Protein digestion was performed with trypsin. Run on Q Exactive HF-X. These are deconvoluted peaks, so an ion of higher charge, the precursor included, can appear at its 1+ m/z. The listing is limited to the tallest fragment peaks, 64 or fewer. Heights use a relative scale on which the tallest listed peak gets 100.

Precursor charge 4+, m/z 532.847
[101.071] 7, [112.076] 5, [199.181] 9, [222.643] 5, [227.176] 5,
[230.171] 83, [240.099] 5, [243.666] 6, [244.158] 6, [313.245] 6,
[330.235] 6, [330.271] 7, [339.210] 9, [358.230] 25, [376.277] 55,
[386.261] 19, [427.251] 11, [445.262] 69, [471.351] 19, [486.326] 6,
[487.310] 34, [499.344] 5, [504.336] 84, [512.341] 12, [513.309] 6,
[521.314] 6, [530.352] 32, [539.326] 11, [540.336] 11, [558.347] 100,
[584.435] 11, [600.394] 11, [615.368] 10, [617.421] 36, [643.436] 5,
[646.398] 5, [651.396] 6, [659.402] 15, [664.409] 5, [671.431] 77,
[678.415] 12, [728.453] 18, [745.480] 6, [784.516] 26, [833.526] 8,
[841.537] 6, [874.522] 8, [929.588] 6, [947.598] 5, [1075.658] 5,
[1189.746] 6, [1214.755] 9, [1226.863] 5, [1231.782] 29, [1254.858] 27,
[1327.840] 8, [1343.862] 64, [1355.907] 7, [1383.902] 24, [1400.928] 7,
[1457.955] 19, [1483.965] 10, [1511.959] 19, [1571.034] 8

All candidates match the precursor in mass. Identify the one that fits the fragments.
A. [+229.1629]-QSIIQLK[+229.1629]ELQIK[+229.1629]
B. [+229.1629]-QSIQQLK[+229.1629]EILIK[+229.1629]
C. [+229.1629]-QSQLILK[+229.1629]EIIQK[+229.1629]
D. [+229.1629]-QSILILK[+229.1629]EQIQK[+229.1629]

The answer is D, [+229.1629]-QSILILK[+229.1629]EQIQK[+229.1629].

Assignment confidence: 99%
Fragment matches:
mz,ion
376.277,y1
504.336,y2
617.421,y3
745.480,y4
874.522,y5
1231.782,y6
1457.955,y8
1571.034,y9
358.230,b1
445.262,b2
558.347,b3
671.431,b4
784.516,b5
1254.858,b7
1383.902,b8
1511.959,b9
486.326,y2-H2O
487.310,y2-NH3
244.158,y2-NH3^2+
600.394,y3-NH3
728.453,y4-NH3
1214.755,y6-NH3
1327.840,y7-NH3
427.251,b2-H2O
540.336,b3-H2O
330.235,a1
530.352,a3
643.436,a4
1226.863,a7
1355.907,a8
1483.965,a9
199.181,internal IL-CO
227.176,internal IL
471.351,internal LK[+229.1629]
584.435,internal ILK[+229.1629]
615.368,internal K[+229.1629]EQ
101.071,imm(Q)
230.171,cleaved tag